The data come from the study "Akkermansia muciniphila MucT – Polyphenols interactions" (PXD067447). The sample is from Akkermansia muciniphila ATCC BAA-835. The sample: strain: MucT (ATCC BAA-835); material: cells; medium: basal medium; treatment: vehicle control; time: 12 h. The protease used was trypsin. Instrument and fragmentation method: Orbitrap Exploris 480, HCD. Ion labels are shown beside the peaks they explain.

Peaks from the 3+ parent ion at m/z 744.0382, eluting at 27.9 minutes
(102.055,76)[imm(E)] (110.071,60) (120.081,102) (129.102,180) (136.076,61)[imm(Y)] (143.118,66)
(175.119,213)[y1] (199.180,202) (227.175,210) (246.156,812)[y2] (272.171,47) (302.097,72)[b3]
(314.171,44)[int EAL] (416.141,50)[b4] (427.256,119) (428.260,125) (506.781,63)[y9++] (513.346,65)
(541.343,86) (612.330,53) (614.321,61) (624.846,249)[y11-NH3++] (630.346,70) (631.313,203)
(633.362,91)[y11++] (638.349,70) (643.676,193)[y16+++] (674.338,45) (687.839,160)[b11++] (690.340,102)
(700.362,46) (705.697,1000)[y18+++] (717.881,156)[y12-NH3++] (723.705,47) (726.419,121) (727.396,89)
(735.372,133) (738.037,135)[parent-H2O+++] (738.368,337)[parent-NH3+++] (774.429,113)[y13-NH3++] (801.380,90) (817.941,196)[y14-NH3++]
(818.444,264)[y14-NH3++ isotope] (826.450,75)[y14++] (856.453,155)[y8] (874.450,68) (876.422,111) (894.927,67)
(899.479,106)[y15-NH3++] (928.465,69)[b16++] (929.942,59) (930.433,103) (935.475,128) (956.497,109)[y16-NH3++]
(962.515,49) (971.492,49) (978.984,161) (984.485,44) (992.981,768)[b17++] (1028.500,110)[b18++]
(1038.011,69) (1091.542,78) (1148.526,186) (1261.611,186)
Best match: DGENYSLWPRRPEALAEAR [0.99]
Monoisotopic mass: 2229.0927 Da | Explained intensity: 60% | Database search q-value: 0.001 | Organism: Akkermansia muciniphila | Measured neutral mass: 2229.093 Da